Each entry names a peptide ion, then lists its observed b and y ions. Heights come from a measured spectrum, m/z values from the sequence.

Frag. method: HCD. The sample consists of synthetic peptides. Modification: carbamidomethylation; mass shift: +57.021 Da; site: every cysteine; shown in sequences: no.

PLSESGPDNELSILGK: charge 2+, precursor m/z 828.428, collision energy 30
147.113 18 y1, 204.134 89 y2,
211.144 100 b2, 298.176 55 b3,
317.218 83 y3, 427.219 39 b4,
430.302 22 y4, 514.251 22 b5,
517.334 40 y5, 543.295 11 y10^2,
571.272 10 b6, 571.806 5 y11^2,
615.322 8 y12^2, 630.419 20 y6,
723.360 5 y14^2, 759.461 9 y7,
779.902 2 y15^2, 783.352 13 b8,
873.504 17 y8, 897.395 4 b9,
988.531 4 y9, 1026.438 13 b10,
1085.584 40 y10, 1139.521 7 b11,
1142.605 46 y11, 1226.554 8 b12,
1229.637 47 y12, 1339.638 5 b13,
1358.680 16 y13, 1445.712 55 y14,
1452.722 4 b14, 1558.796 7 y15

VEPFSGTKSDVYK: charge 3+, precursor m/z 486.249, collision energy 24
147.113 2 y1, 229.118 17 b2,
310.176 1 y2, 409.245 1 y3,
449.237 1 y8^2, 492.753 4 y9^2,
560.271 1 b5, 566.288 4 y10^2,
611.304 1 y5, 614.814 100 y11^2,
679.335 4 y12^2, 739.398 1 y6,
840.446 1 y7, 897.468 1 y8,
984.500 5 y9, 1131.568 1 y10

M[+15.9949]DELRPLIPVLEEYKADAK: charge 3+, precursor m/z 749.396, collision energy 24
147.113 10 y1, 218.150 86 y2,
263.070 3 b2, 333.177 3 y3,
348.190 1 y6^2, 379.679 1 b6^2,
392.112 3 b3, 404.214 6 y4,
412.711 2 y7^2, 436.221 17 b7^2,
477.232 6 y8^2, 492.763 32 b8^2,
505.196 1 b4, 532.309 6 y5,
533.774 17 y9^2, 541.289 26 b9^2,
590.823 16 b10^2, 631.835 100 y11^2,
647.365 8 b11^2, 661.297 4 b5,
688.377 2 y12^2, 695.372 13 y6,
711.887 5 b12^2, 776.408 3 b13^2,
793.445 2 y14^2, 824.415 16 y7,
857.940 1 b14^2, 871.434 18 b7,
928.038 3 y16^2, 953.457 28 y8,
957.506 4 b16^2, 984.518 89 b8,
992.559 3 y17^2, 1015.019 91 b17^2,
1050.073 1 y18^2, 1050.538 5 b18^2,
1066.542 27 y9, 1165.610 7 y10,
1180.639 12 b10, 1262.663 22 y11,
1293.724 3 b11, 1422.766 2 b12,
1551.809 1 b13, 1714.872 1 b14

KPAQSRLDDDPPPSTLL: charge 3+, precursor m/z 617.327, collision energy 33
132.102 56 y1, 226.155 7 b2,
245.186 25 y2, 506.265 6 b9^2,
563.778 87 b10^2, 612.304 100 b11^2,
660.831 39 b12^2, 709.357 11 b13^2,
752.873 10 b14^2, 803.397 29 b15^2,
859.939 7 b16^2, 1011.522 5 b9,
1126.549 47 b10, 1223.601 6 b11

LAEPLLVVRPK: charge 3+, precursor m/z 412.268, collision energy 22
147.113 4 y1, 185.128 47 b2,
244.166 5 y2, 299.705 7 y5^2,
314.171 9 b3, 356.247 6 y6^2,
400.267 5 y3, 461.316 100 y8^2,
499.335 26 y4, 525.837 58 y9^2,
561.356 88 y10^2, 598.404 28 y5,
637.392 6 b6, 711.488 12 y6,
921.624 4 y8

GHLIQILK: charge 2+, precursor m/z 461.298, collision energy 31
147.113 60 y1, 195.088 100 b2,
260.197 31 y2, 308.172 46 b3,
373.281 12 y3, 421.256 15 b4,
432.787 21 y7^2, 501.340 6 y4,
549.314 39 b5, 614.424 40 y5,
662.398 35 b6, 727.508 71 y6

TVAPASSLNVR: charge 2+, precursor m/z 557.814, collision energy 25
175.119 1 y1, 201.123 36 b2,
272.160 20 b3, 274.187 1 y2,
338.193 1 y6^2, 369.213 1 b4,
373.711 1 y7^2, 388.230 1 y3,
422.238 100 y8^2, 440.250 1 b5,
457.756 75 y9^2, 501.314 2 y4,
507.291 1 y10^2, 527.282 1 b6,
588.346 4 y5, 614.314 1 b7,
675.378 9 y6, 746.416 8 y7,
843.468 47 y8, 914.505 25 y9,
940.510 1 b10, 1013.574 1 y10

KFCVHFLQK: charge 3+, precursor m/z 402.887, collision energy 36
147.113 100 y1, 275.171 47 y2,
276.171 13 b2, 336.668 56 b5^2,
388.255 59 y3, 410.202 15 b6^2,
436.201 14 b3, 466.245 18 y7^2,
466.744 10 b7^2, 539.779 9 y8^2,
771.451 24 y6, 819.397 12 b6,
931.482 13 y7, 932.481 5 b7

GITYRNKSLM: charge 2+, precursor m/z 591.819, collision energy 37
150.058 66 y1, 171.113 54 b2,
263.142 24 y2, 272.160 11 b3,
460.751 55 b8^2, 478.269 5 y4,
506.766 8 y8^2, 517.293 14 b9^2,
591.325 41 b5, 592.312 34 y5,
705.368 23 b6, 748.413 17 y6,
833.463 57 b7, 911.477 32 y7,
920.495 31 b8, 1012.524 100 y8

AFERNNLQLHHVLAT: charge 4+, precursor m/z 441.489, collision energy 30
120.066 82 y1, 191.103 18 y2,
219.113 9 b2, 348.155 1 b3,
366.675 3 b6^2, 423.217 4 b7^2,
454.234 8 b11^3, 487.257 9 b12^3,
515.615 5 y13^3, 524.951 3 b13^3,
540.314 1 y5, 543.788 3 b9^2,
612.318 34 b10^2, 618.299 3 b5,
630.346 1 y11^2, 677.373 1 y6,
680.847 100 b11^2, 730.381 37 b12^2,
732.342 14 b6, 772.918 2 y13^2,
786.923 8 b13^2, 790.457 1 y7,
845.426 4 b7, 973.485 4 b8,
1086.569 9 b9, 1223.628 13 b10

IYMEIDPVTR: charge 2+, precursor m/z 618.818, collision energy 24
175.119 2 y1, 276.167 2 y2,
277.155 71 b2, 375.235 1 y3,
408.195 11 b3, 415.224 1 y7^2,
472.288 30 y4, 480.745 28 y8^2,
537.238 19 b4, 562.276 13 y9^2,
587.315 34 y5, 650.322 5 b5,
700.399 36 y6, 765.349 4 b6,
829.441 45 y7, 960.482 100 y8,
961.470 23 b8, 1062.518 1 b9,
1123.545 12 y9

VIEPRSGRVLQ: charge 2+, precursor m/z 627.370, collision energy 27
147.076 100 y1, 213.160 7 b2,
260.160 2 y2, 342.202 1 b3,
448.259 9 b8^2, 456.772 60 y8^2,
497.793 1 b9^2, 521.294 2 y9^2,
554.335 12 b10^2, 659.383 3 y6,
895.511 9 b8

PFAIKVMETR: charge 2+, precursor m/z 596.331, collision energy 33
175.119 16 y1, 245.128 57 b2,
276.167 49 y2, 316.166 100 b3,
382.210 10 y6^2, 405.209 6 y3,
429.250 17 b4, 438.752 7 y7^2,
474.271 21 y8^2, 509.276 2 b9^2,
536.250 32 y4, 547.805 44 y9^2,
557.345 7 b5, 635.318 66 y5,
656.413 5 b6, 763.413 91 y6,
787.453 3 b7, 876.497 41 y7,
916.496 9 b8, 947.534 63 y8,
1094.603 17 y9